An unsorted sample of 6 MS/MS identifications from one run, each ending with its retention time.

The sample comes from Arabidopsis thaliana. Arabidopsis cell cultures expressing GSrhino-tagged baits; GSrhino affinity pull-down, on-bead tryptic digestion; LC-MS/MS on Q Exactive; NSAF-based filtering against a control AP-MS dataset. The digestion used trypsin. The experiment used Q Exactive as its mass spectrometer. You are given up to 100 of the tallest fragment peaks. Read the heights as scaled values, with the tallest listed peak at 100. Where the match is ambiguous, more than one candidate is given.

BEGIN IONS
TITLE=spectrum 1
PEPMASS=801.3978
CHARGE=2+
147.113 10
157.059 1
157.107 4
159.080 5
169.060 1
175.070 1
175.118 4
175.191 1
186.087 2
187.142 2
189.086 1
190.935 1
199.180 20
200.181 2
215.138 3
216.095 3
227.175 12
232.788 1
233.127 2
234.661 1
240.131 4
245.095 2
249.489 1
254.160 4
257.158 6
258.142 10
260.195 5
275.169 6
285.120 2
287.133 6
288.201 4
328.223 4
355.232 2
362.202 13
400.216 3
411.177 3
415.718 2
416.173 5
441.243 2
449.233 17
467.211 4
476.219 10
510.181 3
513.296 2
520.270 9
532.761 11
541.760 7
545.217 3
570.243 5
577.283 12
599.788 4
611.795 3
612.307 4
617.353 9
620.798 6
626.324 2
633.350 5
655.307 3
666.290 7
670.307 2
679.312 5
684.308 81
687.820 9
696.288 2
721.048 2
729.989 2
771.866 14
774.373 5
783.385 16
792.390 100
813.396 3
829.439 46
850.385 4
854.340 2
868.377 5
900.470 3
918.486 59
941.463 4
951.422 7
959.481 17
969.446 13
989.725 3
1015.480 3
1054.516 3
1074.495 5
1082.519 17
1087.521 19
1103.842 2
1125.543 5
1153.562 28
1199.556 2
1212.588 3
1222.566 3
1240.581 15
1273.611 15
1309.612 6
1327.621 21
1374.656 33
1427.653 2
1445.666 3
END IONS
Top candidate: RPWEDPSTLASSQK [confident]
Ions assigned:
* 147.113 = y1
* 157.059 = internal SS-18
* 175.070 = internal SS
* 187.142 = internal TL-28
* 189.086 = internal ST
* 215.138 = internal TL
* 216.095 = internal SQ
* 254.160 = b2
* 257.158 = y2-18
* 258.142 = y2-17
* 275.169 = y2
* 362.202 = y3
* 449.233 = y4
* 476.219 = b8-18^2
* 520.270 = y5
* 532.761 = b9-18^2
* 541.760 = b9^2
* 577.283 = b10^2
* 611.795 = b11-18^2
* 620.798 = b11^2
* 633.350 = y6
* 655.307 = b12-18^2
* 666.290 = b5-18
* 684.308 = b5
* 792.390 = prec-18^2
* 850.385 = b7-18
* 900.470 = y9-18
* 918.486 = y9
* 951.422 = b8-18
* 969.446 = b8
* 1082.519 = b9
* 1153.562 = b10
* 1212.588 = a11
* 1222.566 = b11-18
* 1240.581 = b11
* 1309.612 = b12-18
* 1327.621 = b12
* 1427.653 = y13-18
* 1445.666 = y13
Recorded at 28.3 min

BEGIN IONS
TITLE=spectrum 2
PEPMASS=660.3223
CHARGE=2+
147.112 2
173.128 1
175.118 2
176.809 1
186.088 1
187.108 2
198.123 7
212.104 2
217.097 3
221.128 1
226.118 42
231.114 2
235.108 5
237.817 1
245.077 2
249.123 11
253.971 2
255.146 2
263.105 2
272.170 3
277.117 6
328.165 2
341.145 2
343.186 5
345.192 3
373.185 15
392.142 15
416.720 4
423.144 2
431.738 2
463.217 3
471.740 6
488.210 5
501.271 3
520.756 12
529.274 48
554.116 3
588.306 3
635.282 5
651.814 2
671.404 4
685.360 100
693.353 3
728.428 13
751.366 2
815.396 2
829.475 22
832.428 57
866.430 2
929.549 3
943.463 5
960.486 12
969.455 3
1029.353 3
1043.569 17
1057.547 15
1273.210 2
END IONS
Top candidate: FDPQFPSQTPR [confident]
Ions assigned:
* 175.118 = y1
* 198.123 = internal PQ-28
* 226.118 = internal PQ
* 235.108 = a2
* 255.146 = y2-17
* 263.105 = b2
* 272.170 = y2
* 341.145 = internal DPQ
* 343.186 = y6^2
* 373.185 = internal PQF
* 416.720 = y7^2
* 471.740 = y8-18^2
* 488.210 = b4
* 501.271 = y4
* 520.756 = y9-17^2
* 529.274 = y9^2
* 588.306 = y5
* 635.282 = b5
* 651.814 = prec-17^2
* 685.360 = y6
* 815.396 = y7-17
* 832.428 = y7
* 943.463 = y8-17
* 960.486 = y8
* 1057.547 = y9
Recorded at 32.3 min

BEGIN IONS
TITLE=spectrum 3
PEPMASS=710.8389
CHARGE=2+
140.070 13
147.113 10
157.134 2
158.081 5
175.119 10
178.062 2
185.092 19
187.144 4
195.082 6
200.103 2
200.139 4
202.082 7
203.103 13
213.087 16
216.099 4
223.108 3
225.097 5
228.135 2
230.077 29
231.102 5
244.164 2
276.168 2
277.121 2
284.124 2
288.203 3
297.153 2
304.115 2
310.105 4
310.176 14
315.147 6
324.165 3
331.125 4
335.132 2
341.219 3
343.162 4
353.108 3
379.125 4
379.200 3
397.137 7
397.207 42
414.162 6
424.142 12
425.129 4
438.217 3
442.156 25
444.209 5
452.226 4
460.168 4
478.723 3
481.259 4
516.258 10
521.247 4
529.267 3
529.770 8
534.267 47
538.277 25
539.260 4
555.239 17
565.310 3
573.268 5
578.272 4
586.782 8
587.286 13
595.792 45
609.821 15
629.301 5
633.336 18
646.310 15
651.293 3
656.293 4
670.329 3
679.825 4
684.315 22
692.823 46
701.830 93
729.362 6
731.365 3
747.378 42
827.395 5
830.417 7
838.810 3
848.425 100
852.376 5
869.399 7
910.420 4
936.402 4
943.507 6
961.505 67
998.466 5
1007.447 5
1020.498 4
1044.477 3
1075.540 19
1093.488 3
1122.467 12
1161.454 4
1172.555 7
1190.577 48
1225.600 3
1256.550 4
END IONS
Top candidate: ETN[+0.9840]NLTNVHSYK [confident]
Ions assigned:
* 147.113 = y1
* 200.139 = internal NL-28
* 202.082 = internal N[+0.9840]N-28
* 203.103 = a2
* 213.087 = b2-18
* 216.099 = internal TN
* 225.097 = internal HS
* 228.135 = internal NL
* 230.077 = internal N[+0.9840]N
* 310.176 = y2
* 324.165 = internal VHS
* 331.125 = internal TN[+0.9840]N
* 343.162 = internal N[+0.9840]NL
* 379.200 = y3-18
* 397.207 = y3
* 442.156 = b4-18
* 444.209 = internal TN[+0.9840]NL
* 452.226 = internal TNVH
* 460.168 = b4
* 481.259 = y8^2
* 516.258 = y4-18
* 529.770 = y9-17^2
* 534.267 = y4
* 538.277 = y9^2
* 555.239 = b5-18
* 586.782 = y10-18^2
* 587.286 = y10-17^2
* 595.792 = y10^2
* 633.336 = y5
* 646.310 = y11^2
* 656.293 = b6-18
* 701.830 = prec-18^2
* 729.362 = y6-18
* 747.378 = y6
* 830.417 = y7-18
* 848.425 = y7
* 869.399 = b8-18
* 943.507 = y8-18
* 961.505 = y8
* 1007.447 = b9-17
* 1075.540 = y9
* 1093.488 = b10-18
* 1172.555 = y10-18
* 1190.577 = y10
* 1256.550 = b11-18
Recorded at 18.8 min

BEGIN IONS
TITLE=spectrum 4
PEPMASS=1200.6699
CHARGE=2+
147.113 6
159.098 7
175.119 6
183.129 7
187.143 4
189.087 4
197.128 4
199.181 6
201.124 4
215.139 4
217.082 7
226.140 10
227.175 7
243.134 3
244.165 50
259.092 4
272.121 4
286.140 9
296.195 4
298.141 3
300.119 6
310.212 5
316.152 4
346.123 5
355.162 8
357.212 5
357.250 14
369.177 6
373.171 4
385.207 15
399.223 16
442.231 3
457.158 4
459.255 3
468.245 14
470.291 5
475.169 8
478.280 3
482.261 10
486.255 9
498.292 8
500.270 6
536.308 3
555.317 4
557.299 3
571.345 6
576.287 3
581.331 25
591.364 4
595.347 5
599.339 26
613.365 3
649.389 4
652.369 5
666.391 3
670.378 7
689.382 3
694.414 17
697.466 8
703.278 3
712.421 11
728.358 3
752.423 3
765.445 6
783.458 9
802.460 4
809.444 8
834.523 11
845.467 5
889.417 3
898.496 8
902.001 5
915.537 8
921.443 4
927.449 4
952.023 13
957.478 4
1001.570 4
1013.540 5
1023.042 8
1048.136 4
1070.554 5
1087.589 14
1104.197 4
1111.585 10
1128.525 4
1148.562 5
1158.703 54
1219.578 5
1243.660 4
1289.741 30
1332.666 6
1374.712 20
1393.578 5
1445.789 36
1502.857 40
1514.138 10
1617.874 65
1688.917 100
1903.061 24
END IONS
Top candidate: LLGDVTIAN[+0.9840]GGVMPNIHNLLLPK [confident]
Ions assigned:
* 147.113 = y1
* 187.143 = internal TI-28
* 197.128 = internal TI-18
* 199.181 = a2
* 201.124 = internal VT
* 215.139 = internal TI
* 227.175 = b2
* 244.165 = y2
* 286.140 = internal LGD
* 298.141 = internal DVT-18
* 316.152 = internal DVT
* 357.250 = y3
* 373.171 = internal GDVT
* 385.207 = internal LGDV
* 399.223 = b4
* 478.280 = internal IHNL
* 498.292 = b5
* 571.345 = a6
* 576.287 = internal PNIHN
* 581.331 = b6-18
* 599.339 = b6
* 694.414 = b7-18
* 697.466 = y6
* 712.421 = b7
* 765.445 = b8-18
* 783.458 = b8
* 809.444 = y15^2
* 834.523 = y7
* 898.496 = b9
* 952.023 = y18^2
* 957.478 = b19-17^2
* 1001.570 = y19^2
* 1013.540 = b20-18^2
* 1087.589 = y21^2
* 1111.585 = b12
* 1158.703 = y10
* 1289.741 = y11
* 1502.857 = y14
* 1617.874 = y15
* 1688.917 = y16
* 1903.061 = y18
Recorded at 46.6 min

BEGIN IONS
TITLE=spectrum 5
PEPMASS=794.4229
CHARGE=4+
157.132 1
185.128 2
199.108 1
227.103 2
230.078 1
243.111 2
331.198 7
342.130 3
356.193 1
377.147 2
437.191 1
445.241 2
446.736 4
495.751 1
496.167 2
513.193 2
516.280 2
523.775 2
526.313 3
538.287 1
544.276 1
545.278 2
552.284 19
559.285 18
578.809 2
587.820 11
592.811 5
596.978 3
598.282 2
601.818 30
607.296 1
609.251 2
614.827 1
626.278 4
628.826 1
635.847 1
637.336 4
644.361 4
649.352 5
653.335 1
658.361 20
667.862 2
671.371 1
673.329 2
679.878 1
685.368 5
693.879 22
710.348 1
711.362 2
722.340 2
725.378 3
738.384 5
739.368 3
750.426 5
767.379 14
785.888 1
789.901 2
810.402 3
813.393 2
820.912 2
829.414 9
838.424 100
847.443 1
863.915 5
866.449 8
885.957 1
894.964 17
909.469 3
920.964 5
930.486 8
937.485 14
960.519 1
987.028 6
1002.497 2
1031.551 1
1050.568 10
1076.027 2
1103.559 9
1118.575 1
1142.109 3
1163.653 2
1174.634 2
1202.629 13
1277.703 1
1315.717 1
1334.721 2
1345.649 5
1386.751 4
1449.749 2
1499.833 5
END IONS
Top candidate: NQIR[+14.0157]PDGPPGGVLALPEDGNLLAVGGHANPSK [probable]
Ions assigned:
* 157.132 = internal LA-28
* 185.128 = internal LA
* 199.108 = internal PE-28
* 227.103 = internal PE
* 243.111 = b2
* 331.198 = y3
* 342.130 = internal PED
* 356.193 = b3
* 445.241 = y4
* 446.736 = b8^2
* 513.193 = internal PEDGN
* 516.280 = y5
* 523.775 = b10^2
* 526.313 = b4
* 552.284 = b11^2
* 559.285 = y17^3
* 592.811 = b12-18^2
* 596.978 = y18^3
* 601.818 = b12^2
* 626.278 = internal PEDGNL
* 649.352 = b13-18^2
* 653.335 = y6
* 658.361 = b13^2
* 667.862 = y14^2
* 685.368 = b14-17^2
* 693.879 = b14^2
* 725.378 = y15^2
* 738.384 = b6
* 750.426 = b15^2
* 767.379 = y8
* 789.901 = y16^2
* 829.414 = y17-18^2
* 838.424 = y17^2
* 866.449 = y9
* 885.957 = y18-18^2
* 894.964 = y18^2
* 930.486 = y19^2
* 937.485 = y10
* 987.028 = y20^2
* 1050.568 = y11
* 1103.559 = b11
* 1142.109 = y24^2
* 1163.653 = y12
* 1174.634 = a12
* 1202.629 = b12
* 1277.703 = y13
* 1315.717 = b13
* 1334.721 = y14
* 1386.751 = b14
* 1449.749 = y15
* 1499.833 = b15
Recorded at 43.6 min

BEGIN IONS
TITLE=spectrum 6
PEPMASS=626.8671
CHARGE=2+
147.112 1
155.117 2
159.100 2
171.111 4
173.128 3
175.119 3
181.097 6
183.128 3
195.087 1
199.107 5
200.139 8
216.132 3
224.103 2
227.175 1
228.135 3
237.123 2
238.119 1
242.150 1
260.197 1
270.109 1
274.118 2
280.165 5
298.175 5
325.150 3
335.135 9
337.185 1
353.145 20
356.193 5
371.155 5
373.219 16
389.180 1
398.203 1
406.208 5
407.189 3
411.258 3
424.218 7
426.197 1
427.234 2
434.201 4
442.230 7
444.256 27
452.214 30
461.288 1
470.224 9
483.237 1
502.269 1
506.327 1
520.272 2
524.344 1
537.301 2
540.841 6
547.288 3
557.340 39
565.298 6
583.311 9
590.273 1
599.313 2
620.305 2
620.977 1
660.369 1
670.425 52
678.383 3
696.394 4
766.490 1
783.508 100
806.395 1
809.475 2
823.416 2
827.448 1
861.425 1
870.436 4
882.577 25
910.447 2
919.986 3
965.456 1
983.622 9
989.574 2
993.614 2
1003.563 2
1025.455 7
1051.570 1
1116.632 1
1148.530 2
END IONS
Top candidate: N[+0.9840]GPTVLILAPTR [confident]
Ions assigned:
* 171.111 = internal PT-28
* 175.119 = y1
* 181.097 = internal PT-18
* 199.107 = internal PT
* 227.175 = internal LI
* 270.109 = b3
* 280.165 = internal PTV-18
* 298.175 = internal PTV
* 353.145 = b4-18
* 356.193 = y3-17
* 371.155 = b4
* 373.219 = y3
* 411.258 = internal PTVL
* 427.234 = y4-17
* 442.230 = a5
* 444.256 = y4
* 452.214 = b5-18
* 470.224 = b5
* 524.344 = internal PTVLI
* 540.841 = y10^2
* 557.340 = y5
* 565.298 = b6-18
* 583.311 = b6
* 670.425 = y6
* 678.383 = b7-18
* 696.394 = b7
* 783.508 = y7
* 809.475 = b8
* 882.577 = y8
* 983.622 = y9
Recorded at 41.9 min